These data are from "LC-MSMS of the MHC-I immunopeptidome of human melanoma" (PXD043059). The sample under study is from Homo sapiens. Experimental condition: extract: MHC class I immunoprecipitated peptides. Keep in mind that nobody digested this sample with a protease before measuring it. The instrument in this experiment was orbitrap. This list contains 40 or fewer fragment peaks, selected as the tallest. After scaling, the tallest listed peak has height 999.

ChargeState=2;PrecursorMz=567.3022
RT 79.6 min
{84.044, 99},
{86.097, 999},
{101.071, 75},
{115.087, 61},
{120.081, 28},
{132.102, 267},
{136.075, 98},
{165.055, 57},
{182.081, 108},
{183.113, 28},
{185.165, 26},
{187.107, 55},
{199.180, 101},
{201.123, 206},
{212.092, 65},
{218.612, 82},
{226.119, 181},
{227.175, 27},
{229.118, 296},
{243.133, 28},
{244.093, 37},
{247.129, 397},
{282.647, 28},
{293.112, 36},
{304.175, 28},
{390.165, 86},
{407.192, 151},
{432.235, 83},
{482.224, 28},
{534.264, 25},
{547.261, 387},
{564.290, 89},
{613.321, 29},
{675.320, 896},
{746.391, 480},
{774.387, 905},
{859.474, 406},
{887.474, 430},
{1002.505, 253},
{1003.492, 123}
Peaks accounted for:
  86.097 imm(L/I)
  774.387 b6+
  675.320 b5+
  746.391 a6+
  887.474 b7+
  859.474 a7+
  247.129 y2+
  547.261 b4+
  229.118 y2-H2O+
  132.102 y1+
  1002.505 b8+
  84.044 imm(Q-NH3)
  432.235 b3+
  101.071 imm(Q)
  244.093 internal QD
  304.175 b2+
  120.081 imm(F)
Peptide candidates: {"RFQDQVLDL": "near certain"}
Elemental formula: C50H80N14O16
Theoretical neutral mass: 1132.5877 Da
Intensity explained: 78%
Cleavages seen: 7 of 8
Protein's organism: Homo sapiens
Order not fixed by the main ion series: R1-F2